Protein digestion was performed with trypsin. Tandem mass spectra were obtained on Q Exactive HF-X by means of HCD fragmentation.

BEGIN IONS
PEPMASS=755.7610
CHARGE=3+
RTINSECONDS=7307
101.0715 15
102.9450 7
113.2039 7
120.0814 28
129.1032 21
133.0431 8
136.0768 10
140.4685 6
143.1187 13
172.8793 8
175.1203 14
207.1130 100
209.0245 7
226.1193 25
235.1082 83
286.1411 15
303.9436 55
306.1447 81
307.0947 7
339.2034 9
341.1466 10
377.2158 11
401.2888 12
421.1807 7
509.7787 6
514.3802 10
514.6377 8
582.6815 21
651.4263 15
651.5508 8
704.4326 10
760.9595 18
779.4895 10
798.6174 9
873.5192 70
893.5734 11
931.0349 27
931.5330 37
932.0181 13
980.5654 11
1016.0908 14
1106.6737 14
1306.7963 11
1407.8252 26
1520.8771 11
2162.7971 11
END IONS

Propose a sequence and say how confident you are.
#1 SFAVDPQITSLDVLQHILIR (very high)

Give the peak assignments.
[(175.12, "y1"), (401.29, "y3"), (514.38, "y4"), (651.43, "y5"), (779.49, "y6"), (1106.67, "y9"), (1306.80, "y11"), (1407.83, "y12"), (704.43, "y12++"), (760.96, "y13++"), (873.52, "y15++"), (931.03, "y16++"), (980.57, "y17++"), (1016.09, "y18++"), (235.11, "b2"), (306.14, "b3"), (207.11, "a2"), (226.12, "internal PQ"), (286.14, "internal AVD"), (339.20, "internal PQI"), (341.15, "internal DPQ"), (101.07, "Imm-Q"), (120.08, "Imm-F"), (931.53, "y16++ isotope")]

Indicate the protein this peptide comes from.
TBC1 domain family member 25 (Tbc1d25, A1A5B6), residues 107 to 126.

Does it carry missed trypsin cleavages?
Count: 0.

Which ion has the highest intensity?
m/z 207.1130 is assigned as a2, that is, the first 2 residues (SF), charge 1+, minus CO.

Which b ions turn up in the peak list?
b2 and b3.